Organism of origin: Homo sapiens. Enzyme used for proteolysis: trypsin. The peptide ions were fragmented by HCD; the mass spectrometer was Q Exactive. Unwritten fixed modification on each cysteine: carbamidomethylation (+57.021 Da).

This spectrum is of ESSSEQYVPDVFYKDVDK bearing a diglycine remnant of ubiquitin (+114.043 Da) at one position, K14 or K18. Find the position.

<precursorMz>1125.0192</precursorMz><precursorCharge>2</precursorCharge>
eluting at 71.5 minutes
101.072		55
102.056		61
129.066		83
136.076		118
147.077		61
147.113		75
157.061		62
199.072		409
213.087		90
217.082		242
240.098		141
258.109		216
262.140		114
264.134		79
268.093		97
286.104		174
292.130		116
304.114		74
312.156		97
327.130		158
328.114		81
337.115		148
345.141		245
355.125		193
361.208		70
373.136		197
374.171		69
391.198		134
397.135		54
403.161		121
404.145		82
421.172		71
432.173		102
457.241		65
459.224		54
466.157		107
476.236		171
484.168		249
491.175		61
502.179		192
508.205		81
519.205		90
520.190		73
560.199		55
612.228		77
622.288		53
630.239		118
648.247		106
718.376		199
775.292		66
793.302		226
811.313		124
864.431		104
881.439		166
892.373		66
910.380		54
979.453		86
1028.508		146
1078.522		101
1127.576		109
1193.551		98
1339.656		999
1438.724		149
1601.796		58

K14 is the site: ESSSEQYVPDVFYK[GG]DVDK. Looking at y1 at 147.113, y2 at 262.140 and y4 at 476.236, the match is with K14, not with K18.

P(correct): 0.99
Peak identities: y1 = 147.11; y2 = 262.14; y3 = 361.21; y4 = 476.24; y5 = 718.38; y6 = 881.44; y7 = 1028.51; y8 = 1127.58; y10 = 1339.66; y11 = 1438.72; y12 = 1601.80; b2 = 217.08; b3 = 304.11; b5 = 520.19; b6 = 648.25; b7 = 811.31; b8 = 910.38; b2-H2O = 199.07; b3-H2O = 286.10; b4-H2O = 373.14; b5-H2O = 502.18; b6-H2O = 630.24; b7-H2O = 793.30; b8-H2O = 892.37; a1 = 102.06; int PD = 213.09; int EQ-H2O = 240.10; int EQ = 258.11; int QY-CO = 264.13; int QY = 292.13; int VPD = 312.16; int SEQ-H2O = 327.13; int SEQ = 345.14; int QYV = 391.20; int EQY-H2O = 403.16; int EQY = 421.17; int SSEQ = 432.17; int K[GG]DV = 457.24; int PDVF = 459.22; int SEQY = 508.21; int PDVFY = 622.29; int PDVFYK[GG] = 864.43; imm. Q = 101.07; imm. Y = 136.08